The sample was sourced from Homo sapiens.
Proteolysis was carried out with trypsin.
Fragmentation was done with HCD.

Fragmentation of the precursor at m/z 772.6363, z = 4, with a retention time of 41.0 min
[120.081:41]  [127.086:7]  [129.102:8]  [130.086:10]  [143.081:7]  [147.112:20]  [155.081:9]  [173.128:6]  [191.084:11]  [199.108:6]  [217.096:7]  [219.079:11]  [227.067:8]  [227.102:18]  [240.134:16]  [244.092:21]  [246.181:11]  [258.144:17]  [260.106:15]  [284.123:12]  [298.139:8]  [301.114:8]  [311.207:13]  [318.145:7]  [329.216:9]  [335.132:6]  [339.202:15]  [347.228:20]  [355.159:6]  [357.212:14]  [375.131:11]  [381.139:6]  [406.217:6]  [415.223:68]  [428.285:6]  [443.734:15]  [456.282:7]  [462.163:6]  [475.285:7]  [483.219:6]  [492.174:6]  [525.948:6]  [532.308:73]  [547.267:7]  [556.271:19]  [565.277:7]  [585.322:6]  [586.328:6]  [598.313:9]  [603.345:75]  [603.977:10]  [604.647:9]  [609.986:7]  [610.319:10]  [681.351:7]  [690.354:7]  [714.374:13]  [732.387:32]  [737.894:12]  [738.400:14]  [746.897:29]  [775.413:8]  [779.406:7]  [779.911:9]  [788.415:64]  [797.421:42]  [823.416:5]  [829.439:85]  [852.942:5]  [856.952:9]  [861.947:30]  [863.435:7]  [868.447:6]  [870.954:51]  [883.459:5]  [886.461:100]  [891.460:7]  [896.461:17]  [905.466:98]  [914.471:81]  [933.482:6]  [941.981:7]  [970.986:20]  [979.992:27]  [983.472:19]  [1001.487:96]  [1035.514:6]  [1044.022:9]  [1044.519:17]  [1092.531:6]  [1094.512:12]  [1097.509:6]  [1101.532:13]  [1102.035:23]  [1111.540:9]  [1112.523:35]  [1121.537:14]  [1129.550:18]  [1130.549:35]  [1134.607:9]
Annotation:
120.08  imm(F)
127.09  int GP-CO
129.10  a(2)
130.09  y(1)-NH3
147.11  y(1)
155.08  int GP
191.08  int SM-CO
199.11  int PE-CO
219.08  int SM
227.10  int PE
240.13  b(3)-H2O
244.09  int QD
246.18  y(2)
258.14  b(3)
260.11  int MQ
284.12  int GPE
298.14  int PEA
301.11  int QDG
329.22  y(3)-H2O
339.20  b(4)-H2O
347.23  y(3)
355.16  int GPEA
357.21  b(4)
375.13  int MQD
406.22  y(8)-H2O²⁺
415.22  y(8)²⁺
428.29  a(5)
443.73  y(9)²⁺
456.28  b(5)
462.16  int SMQD
475.29  y(4)
483.22  int PEAGQ
532.31  y(5)
556.27  y(11)-H2O²⁺
565.28  y(11)²⁺
585.32  b(6)
603.35  y(6)
609.99  b(17)³⁺
610.32  b(17)³⁺+i
681.35  b(13)-H2O²⁺
690.35  b(13)²⁺
714.37  y(7)-H2O
732.39  y(7)
737.89  b(14)-H2O²⁺
738.40  b(14)-H2O²⁺+i
746.90  b(14)²⁺
788.42  b(15)-H2O²⁺
797.42  b(15)²⁺
829.44  y(8)
861.95  b(16)-H2O²⁺
868.45  y(9)-H2O
870.95  b(16)²⁺
886.46  y(9)
905.47  b(17)-H2O²⁺
914.47  b(17)²⁺
970.99  b(18)-H2O²⁺
979.99  b(18)²⁺
983.47  y(10)-H2O
1001.49  y(10)
1035.51  b(19)-NH3²⁺
1044.02  b(19)²⁺
1044.52  b(19)²⁺+i
1092.53  b(20)-H2O²⁺
1101.53  b(20)²⁺
1102.04  b(20)²⁺+i
1111.54  y(11)-H2O
1112.52  y(11)-NH3
1121.54  b(21)-NH3²⁺
1129.55  y(11)
1134.61  b(10)
Top candidate: VGTVVEKHFHGTSLTFSMQDGPEAGQTVK (prob. 0.99)
PTMs: none | Chemical formula: C135H211N37O44S | Precursor mass error: +1.0 ppm | Intensity explained: 86% | Cleavages seen: 21 of 28 | Protein's organism: Homo sapiens | Neutral mass: 3086.516 Da | Residues the ladder does not order: V1-T3, K7-H10, G11-S13